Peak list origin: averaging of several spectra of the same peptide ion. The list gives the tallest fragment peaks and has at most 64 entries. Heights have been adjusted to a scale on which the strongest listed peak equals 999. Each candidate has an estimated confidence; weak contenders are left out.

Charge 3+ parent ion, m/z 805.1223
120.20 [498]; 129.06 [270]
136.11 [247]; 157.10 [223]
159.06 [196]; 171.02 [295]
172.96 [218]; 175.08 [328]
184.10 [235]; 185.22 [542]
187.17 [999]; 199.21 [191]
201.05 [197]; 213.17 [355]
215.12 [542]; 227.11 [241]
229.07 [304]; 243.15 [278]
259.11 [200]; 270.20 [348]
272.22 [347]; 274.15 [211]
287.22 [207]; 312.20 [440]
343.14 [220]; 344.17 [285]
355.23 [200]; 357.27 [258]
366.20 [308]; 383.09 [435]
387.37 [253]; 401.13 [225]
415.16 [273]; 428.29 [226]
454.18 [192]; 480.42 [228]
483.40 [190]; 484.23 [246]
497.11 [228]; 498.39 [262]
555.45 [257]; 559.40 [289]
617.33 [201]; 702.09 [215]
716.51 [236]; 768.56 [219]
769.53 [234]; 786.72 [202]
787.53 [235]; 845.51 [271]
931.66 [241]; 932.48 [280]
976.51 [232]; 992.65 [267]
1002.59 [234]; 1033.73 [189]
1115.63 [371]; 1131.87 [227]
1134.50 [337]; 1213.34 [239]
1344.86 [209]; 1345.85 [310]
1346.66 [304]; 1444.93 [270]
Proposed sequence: TLEAVTAVLAVTQ(deam)LAYVLMLHR (99%)
Mods: deamidation on Q13
Elemental formula: C110H185N27O31S
Intensity explained: 30%
Order taken from the database: T1-L2, V5-A10, T12-Q13, V17-M19
Labelled peaks:
175.08 → y(1)
312.20 → y(2)
213.17 → y(3)^2
768.56 → y(6)
931.66 → y(7)
1002.59 → y(8)
1115.63 → y(9)
1345.85 → y(11)
1444.93 → y(12)
215.12 → b(2)
344.17 → b(3)
415.16 → b(4)
187.17 → a(2)
136.11 → imm(Y)
1346.66 → y(11) 13C

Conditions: Taxon: Zea mays. Spectra were acquired by HCD fragmentation. Fragment m/z values are accurate only to about 0.5.